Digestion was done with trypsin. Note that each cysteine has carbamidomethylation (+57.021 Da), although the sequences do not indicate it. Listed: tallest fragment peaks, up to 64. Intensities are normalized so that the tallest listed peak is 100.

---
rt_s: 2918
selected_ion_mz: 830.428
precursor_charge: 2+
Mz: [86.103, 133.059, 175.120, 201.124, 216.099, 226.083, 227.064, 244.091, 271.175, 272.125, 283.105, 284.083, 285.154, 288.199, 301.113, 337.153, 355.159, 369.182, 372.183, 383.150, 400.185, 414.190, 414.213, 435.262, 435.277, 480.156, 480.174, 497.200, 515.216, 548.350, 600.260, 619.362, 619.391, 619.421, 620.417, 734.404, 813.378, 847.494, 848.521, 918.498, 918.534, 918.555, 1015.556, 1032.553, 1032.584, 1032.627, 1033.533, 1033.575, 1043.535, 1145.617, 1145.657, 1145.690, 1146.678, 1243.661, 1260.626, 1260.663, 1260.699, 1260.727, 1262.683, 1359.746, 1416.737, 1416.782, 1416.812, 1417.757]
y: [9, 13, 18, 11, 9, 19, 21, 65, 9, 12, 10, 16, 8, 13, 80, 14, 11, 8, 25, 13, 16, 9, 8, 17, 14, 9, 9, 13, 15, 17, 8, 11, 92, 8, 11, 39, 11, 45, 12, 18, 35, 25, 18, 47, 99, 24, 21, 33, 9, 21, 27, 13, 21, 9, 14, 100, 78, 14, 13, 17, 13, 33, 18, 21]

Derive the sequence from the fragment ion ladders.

The precursor ion at m/z 830.428 carries charge 2+, so its neutral mass is 1658.841 Da.

y fragments, read from the C-terminus, starting with one water and one proton (19.018):
y1 175.120: +156.102 = R
y2 288.199: +113.079 = L/I
y3 435.277: +147.078 = F
y4 548.350: +113.073 = L/I
y5 619.391: +71.041 = A
y7 847.494: +228.103 = a gap that could be D + L/I, or E + V, or M + P, or N + N
y8 918.534: +71.040 = A
y9 1032.584: +114.050 = N
y10 1145.657: +113.073 = L/I
y11 1260.699: +115.042 = D
y? 1416.782: +156.083 = a gap that could be R, or G + V
MH+ exceeds the last y ion by 243.07, corresponding to a gap that could be D + Q, or E + N

b series, read from the N-terminus, starting from a proton (1.007):
b2 244.091: +243.084 = a gap that could be D + Q, or E + N, or G + W
b3 301.113: +57.022 = G
b4 400.185: +99.072 = V
b5 515.216: +115.031 = D
b? 813.378: +298.162 = a stretch of undetermined residues

These steps get as far as <243.084>GVDLNA<228.103>ALFLR, leaving the gaps open. Mass does not tell L from I, so L stands for either.

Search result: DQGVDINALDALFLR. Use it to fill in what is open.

243.084 Da is DQ, whose residues add up to 243.086.
228.103 Da is LD, whose residues add up to 228.111.
The whole peptide comes to 1658.863 Da, against 1658.841 measured.

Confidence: 0.99
Explained peaks: y1 = 175.120 | a2 = 216.099 | b2-H2O = 226.083 | b2-NH3 = 227.064 | b2 = 244.091 | y2-NH3 = 271.175 | GVD internal = 272.125 | b3-H2O = 283.105 | b3-NH3 = 284.083 | QGV internal = 285.154 | y2 = 288.199 | b3 = 301.113 | b4-NH3 = 383.150 | b4 = 400.185 | y3 = 435.277 | b5-H2O = 497.200 | b5 = 515.216 | y4 = 548.350 | y5 = 619.391 | b8 = 813.378 | y7 = 847.494 | y8 = 918.534 | y9-NH3 = 1015.556 | y9 = 1032.584 | y10 = 1145.657 | y11-NH3 = 1243.661 | y11 = 1260.699 | y12 = 1359.746 | y13 = 1416.782